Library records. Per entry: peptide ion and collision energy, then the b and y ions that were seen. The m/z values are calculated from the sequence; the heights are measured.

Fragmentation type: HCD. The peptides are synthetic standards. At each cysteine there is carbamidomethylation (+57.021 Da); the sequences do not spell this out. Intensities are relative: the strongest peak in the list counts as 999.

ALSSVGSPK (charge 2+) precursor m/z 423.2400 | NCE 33
(147.113, 144) y1
(185.128, 343) b2
(244.166, 843) y2
(272.160, 33) b3
(331.198, 120) y3
(388.219, 249) y4
(487.287, 236) y5
(574.320, 251) y6
(661.352, 999) y7
(774.436, 37) y8

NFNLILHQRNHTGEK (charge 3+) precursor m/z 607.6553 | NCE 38
(147.113, 999) y1
(262.119, 681) b2
(333.177, 267) y3
(376.162, 235) b3
(434.225, 527) y4
(553.776, 650) y9 2+
(610.318, 592) y10 2+
(666.860, 286) y11 2+
(723.402, 319) y12 2+
(780.424, 659) y13 2+
(841.427, 182) y7
(969.486, 327) y8
(1106.545, 227) y9
(1219.629, 355) y10

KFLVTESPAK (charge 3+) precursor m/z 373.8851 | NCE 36
(147.113, 995) y1
(158.105, 43) y3 2+
(218.150, 441) y2
(276.171, 69) b2
(315.203, 999) y3
(389.255, 486) b3
(402.235, 542) y4
(488.323, 178) b4
(531.277, 76) y5
(632.325, 78) y6

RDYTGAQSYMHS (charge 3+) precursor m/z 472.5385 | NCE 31
(106.050, 10) y1
(243.109, 369) y2
(269.110, 137) y4 2+
(272.135, 87) b2
(312.626, 9) y5 2+
(332.656, 33) b6 2+
(374.149, 169) y3
(435.199, 125) b3
(491.208, 36) y9 2+
(536.246, 99) b4
(537.213, 113) y4
(593.268, 999) b5
(624.245, 274) y5
(664.305, 397) b6
(752.303, 42) y6
(792.363, 51) b7

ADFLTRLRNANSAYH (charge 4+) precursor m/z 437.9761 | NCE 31
(156.077, 999) y1
(187.071, 139) b2
(319.140, 93) y2
(334.140, 17) b3
(390.177, 19) y3
(401.211, 7) y10 3+
(434.894, 76) y11 3+
(472.588, 184) y12 3+
(477.209, 21) y4
(521.611, 964) y13 3+
(523.262, 16) y9 2+
(544.304, 21) b9 2+
(548.271, 26) b5
(559.953, 878) y14 3+
(601.313, 41) y10 2+
(636.844, 18) b11 2+
(651.837, 17) y11 2+
(680.360, 160) b12 2+
(704.373, 313) b6
(708.379, 15) y12 2+

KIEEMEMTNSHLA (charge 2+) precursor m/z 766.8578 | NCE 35
(203.139, 258) y2
(242.186, 514) b2
(340.198, 999) y3
(371.229, 384) b3
(427.230, 454) y4
(500.271, 200) b4
(541.273, 310) y5
(631.312, 263) b5
(642.321, 311) y6
(665.792, 283) b11 2+
(760.355, 387) b6
(773.361, 278) y7
(891.395, 344) b7
(902.404, 242) y8
(992.443, 277) b8
(1033.444, 235) y9
(1106.486, 241) b9
(1162.487, 150) y10
(1193.518, 608) b10
(1291.529, 315) y11
(1330.577, 110) b11
(1404.613, 122) y12

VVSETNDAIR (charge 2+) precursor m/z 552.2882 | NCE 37
(175.119, 165) y1
(199.144, 276) b2
(286.176, 30) b3
(288.203, 35) y2
(294.659, 2) y5 2+
(345.182, 5) y6 2+
(359.240, 295) y3
(415.219, 2) b4
(453.220, 2) y8 2+
(474.267, 55) y4
(588.310, 93) y5
(689.358, 266) y6
(818.400, 99) y7
(905.432, 999) y8
(1004.501, 74) y9

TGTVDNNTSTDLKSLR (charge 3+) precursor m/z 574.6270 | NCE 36
(159.076, 539) b2
(175.119, 268) y1
(260.124, 357) b3
(288.203, 93) y2
(308.711, 173) y5 2+
(366.224, 47) y6 2+
(375.235, 783) y3
(416.748, 84) y7 2+
(460.264, 133) y8 2+
(474.219, 21) b5
(503.330, 453) y4
(510.788, 159) y9 2+
(567.809, 180) y10 2+
(616.414, 652) y5
(624.831, 198) y11 2+
(682.344, 431) y12 2+
(731.441, 503) y6
(731.878, 74) y13 2+
(832.489, 597) y7
(919.521, 999) y8
(1020.568, 480) y9
(1134.611, 157) y10
(1248.654, 48) y11
(1363.681, 89) y12

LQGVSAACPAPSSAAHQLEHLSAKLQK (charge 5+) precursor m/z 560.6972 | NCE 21
(147.113, 3) y1
(242.150, 25) b2
(299.171, 3) b3
(388.255, 2) y3
(398.240, 25) b4
(462.785, 5) y8 2+
(485.272, 7) b5
(525.298, 1) y14 3+
(554.309, 8) y15 3+
(556.309, 79) b6
(583.320, 7) y16 3+
(615.671, 634) y17 3+
(627.346, 144) b7
(639.350, 51) y18 3+
(647.878, 3) y11 2+
(671.701, 999) y19 3+
(674.420, 8) y6
(716.407, 4) y12 2+
(725.044, 52) y20 3+
(748.723, 2) y21 3+
(751.926, 5) y13 2+
(772.402, 1) y22 3+
(787.377, 56) b8
(801.413, 2) y23 3+
(830.960, 7) y15 2+
(874.476, 6) y16 2+
(923.003, 65) y17 2+
(955.467, 2) b10
(958.521, 4) y18 2+
(1007.047, 4) y19 2+

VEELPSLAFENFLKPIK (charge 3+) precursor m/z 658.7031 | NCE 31
(147.113, 92) y1
(229.118, 510) b2
(357.250, 240) y3
(358.161, 304) b3
(471.245, 39) b4
(485.345, 57) y4
(603.848, 40) y10 2+
(660.390, 48) y11 2+
(703.906, 66) y12 2+
(752.432, 999) y13 2+
(808.974, 161) y14 2+
(873.495, 201) y15 2+
(938.017, 69) y16 2+
(988.583, 76) y8
(1135.651, 104) y9
(1206.688, 105) y10
(1406.804, 30) y12
(1503.857, 41) y13